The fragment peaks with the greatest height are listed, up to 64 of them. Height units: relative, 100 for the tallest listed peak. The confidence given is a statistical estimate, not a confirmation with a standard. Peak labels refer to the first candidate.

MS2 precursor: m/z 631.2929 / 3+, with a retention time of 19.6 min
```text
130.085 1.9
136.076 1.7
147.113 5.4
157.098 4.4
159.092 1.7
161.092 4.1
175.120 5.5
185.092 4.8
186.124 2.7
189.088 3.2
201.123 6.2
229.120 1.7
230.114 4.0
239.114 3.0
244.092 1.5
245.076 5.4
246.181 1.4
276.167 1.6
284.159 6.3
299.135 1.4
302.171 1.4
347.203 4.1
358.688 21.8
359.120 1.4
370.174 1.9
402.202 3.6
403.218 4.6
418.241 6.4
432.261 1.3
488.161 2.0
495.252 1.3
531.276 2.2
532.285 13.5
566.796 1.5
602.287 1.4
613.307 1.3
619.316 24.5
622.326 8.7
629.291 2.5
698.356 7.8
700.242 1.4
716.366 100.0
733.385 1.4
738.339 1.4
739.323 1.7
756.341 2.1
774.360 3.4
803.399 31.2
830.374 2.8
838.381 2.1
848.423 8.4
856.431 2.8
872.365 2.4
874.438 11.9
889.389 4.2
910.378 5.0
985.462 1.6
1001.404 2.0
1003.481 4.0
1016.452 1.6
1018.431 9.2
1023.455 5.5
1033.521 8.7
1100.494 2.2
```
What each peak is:
SP-28 internal: 157.10
a2: 161.09
y1: 175.12
SP internal: 185.09
b2: 189.09
SL internal: 201.12
TQ internal: 230.11
NE internal: 244.09
ED internal: 245.08
y2: 276.17
b3-18: 284.16
PSN internal: 299.14
b3: 302.17
y3: 347.20
y7(2+): 358.69
NED internal: 359.12
PSNA internal: 370.17
y8(2+): 402.20
b4: 403.22
y4: 418.24
NEDE internal: 488.16
b5: 531.28
y5: 532.29
y6-17: 602.29
y6: 619.32
y7-18: 698.36
y7: 716.37
b7: 774.36
y8: 803.40
y9-18: 856.43
b8-17: 872.37
y9: 874.44
b8: 889.39
y10-18: 985.46
b9-17: 1001.40
y10: 1003.48
b9: 1018.43
y11-18: 1100.49
Candidates, best first:
1) TSLTQNEDEASPSNAATR	confident, 99%
Modified residues: none | Molecular formula: C74H122N24O34 | Calculated monoisotopic mass: 1890.8555 Da | Bond coverage: 15 of 17 | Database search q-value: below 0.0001 | Neutral mass: 1890.857 Da

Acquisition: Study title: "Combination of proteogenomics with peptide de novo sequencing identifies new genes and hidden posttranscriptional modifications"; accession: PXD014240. organism=Sordaria macrospora. Cleavage enzyme: trypsin.